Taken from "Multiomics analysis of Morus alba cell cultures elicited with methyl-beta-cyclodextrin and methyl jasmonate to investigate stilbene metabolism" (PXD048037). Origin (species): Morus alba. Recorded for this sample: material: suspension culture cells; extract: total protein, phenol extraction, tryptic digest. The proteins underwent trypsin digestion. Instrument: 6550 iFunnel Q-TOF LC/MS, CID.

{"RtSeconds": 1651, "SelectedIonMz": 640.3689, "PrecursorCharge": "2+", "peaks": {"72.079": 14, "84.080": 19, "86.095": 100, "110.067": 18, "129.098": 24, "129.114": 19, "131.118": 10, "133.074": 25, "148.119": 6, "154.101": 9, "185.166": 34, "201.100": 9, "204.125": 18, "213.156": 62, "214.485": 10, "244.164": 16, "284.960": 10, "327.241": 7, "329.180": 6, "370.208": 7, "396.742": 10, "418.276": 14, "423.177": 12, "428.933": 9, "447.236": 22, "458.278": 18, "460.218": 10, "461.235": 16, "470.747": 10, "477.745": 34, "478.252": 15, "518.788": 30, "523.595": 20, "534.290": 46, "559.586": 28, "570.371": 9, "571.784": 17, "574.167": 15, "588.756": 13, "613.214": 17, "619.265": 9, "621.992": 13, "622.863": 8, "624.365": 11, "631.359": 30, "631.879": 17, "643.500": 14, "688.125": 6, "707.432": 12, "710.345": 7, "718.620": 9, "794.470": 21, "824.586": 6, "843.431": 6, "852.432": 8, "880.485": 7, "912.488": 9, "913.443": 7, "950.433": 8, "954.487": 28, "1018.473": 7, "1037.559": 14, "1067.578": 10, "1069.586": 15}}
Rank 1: VILC(cam)SHLGRPK
Probability correct: 99%
Modified residues: carbamidomethylation on C4
Elemental formula: C56H98N18O14S
Monoisotopic mass: 1278.7231 Da
Explained intensity: 46%
Cleavages seen: 7 of 10
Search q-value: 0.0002
Protein: Phosphoglycerate kinase (L484_003013, W9QWX1)
Protein positions: 59-69
Measured neutral mass: 1278.723 Da
Peak assignments: {"y2 +PK": 244.164, "y5 +LGR": 570.371, "y6 +H": 707.432, "y7 +S": 794.470, "y8 +C(cam)": 954.487, "y8++": 477.745, "y9 +L": 1067.578, "y9++": 534.290, "b2 +VI": 213.156, "b8": 880.485, "b9++ +R": 518.788, "a2": 185.166, "precursor-H2O++": 631.359, "immonium V": 72.079, "immonium K-NH3": 84.080, "immonium L/I": 86.095, "immonium R": 129.114}